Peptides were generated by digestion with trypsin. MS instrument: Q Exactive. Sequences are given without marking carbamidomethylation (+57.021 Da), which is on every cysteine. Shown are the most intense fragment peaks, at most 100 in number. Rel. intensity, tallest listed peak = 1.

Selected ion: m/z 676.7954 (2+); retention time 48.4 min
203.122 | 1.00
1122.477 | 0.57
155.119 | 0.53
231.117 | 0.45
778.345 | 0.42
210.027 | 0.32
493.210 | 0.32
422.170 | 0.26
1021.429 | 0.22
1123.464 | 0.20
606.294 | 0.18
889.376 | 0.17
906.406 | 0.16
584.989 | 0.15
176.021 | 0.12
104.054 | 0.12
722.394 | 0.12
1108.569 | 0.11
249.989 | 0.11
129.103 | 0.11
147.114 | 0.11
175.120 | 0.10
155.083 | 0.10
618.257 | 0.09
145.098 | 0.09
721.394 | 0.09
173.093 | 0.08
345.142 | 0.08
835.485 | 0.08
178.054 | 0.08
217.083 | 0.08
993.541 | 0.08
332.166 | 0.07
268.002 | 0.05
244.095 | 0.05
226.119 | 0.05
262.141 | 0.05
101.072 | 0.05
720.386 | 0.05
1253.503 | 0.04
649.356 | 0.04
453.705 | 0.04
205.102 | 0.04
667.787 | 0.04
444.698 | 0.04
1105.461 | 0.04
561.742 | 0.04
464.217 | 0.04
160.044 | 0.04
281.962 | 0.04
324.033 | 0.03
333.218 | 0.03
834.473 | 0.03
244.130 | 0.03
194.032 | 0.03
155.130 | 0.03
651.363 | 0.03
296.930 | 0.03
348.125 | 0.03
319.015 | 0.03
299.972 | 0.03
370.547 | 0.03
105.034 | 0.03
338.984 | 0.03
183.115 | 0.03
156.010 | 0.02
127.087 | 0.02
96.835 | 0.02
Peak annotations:
- 147.114: y1
- 262.141: y2
- 422.170: y3
- 493.210: y4
- 606.294: y5
- 778.345: y7
- 906.406: y8
- 453.705: y8 2+
- 1021.429: y9
- 1122.477: y10
- 561.742: y10 2+
- 231.117: b2
- 332.166: b3
- 129.103: y1-H2O
- 244.130: y2-H2O
- 889.376: y8-NH3
- 444.698: y8-H2O 2+
- 1105.461: y10-NH3
- 618.257: y11-H2O 2+
- 203.122: a2
- 667.787: p-H2O 2+
- 217.083: internal-TD
- 244.095: internal-DQ
- 345.142: internal-TDQ
- 348.125: internal-MTD
- 101.072: immonium Q
- 104.054: immonium M
Top hit: VMTDQGDIACDK (0.99)
Modified residues: only the fixed ones | Molecular formula: C53H89N15O22S2 | Calculated mass: 1351.5748 Da | Bonds covered: 9 of 11 | Observed mass: 1351.576 Da